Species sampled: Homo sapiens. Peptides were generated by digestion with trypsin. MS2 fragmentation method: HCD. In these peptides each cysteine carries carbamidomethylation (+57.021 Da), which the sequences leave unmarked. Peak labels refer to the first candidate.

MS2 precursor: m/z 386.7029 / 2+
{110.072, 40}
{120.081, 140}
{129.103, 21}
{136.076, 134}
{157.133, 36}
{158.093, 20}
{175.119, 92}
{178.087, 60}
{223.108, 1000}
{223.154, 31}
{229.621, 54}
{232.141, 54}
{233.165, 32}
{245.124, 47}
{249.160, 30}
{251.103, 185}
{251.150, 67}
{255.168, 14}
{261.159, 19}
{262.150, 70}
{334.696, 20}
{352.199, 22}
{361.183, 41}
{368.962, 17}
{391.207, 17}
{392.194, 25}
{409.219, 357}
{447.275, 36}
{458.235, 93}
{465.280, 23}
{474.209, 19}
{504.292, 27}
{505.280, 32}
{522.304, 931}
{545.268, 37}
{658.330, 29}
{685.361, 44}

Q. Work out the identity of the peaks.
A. 175.119 (y1), 262.150 (y2), 409.219 (y3), 522.304 (y4), 685.361 (y5), 251.103 (b2), 158.093 (y1-NH3), 245.124 (y2-NH3), 391.207 (y3-H2O), 392.194 (y3-NH3), 504.292 (y4-H2O), 505.280 (y4-NH3), 223.108 (a2), 233.165 (int LF-CO), 261.159 (int LF), 120.081 (imm F), 136.076 (imm Y)

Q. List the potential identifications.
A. SYLFSR, 99%

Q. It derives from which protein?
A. Trafficking protein particle complex subunit 10 (TRAPPC10, P48553), residues 308 to 313.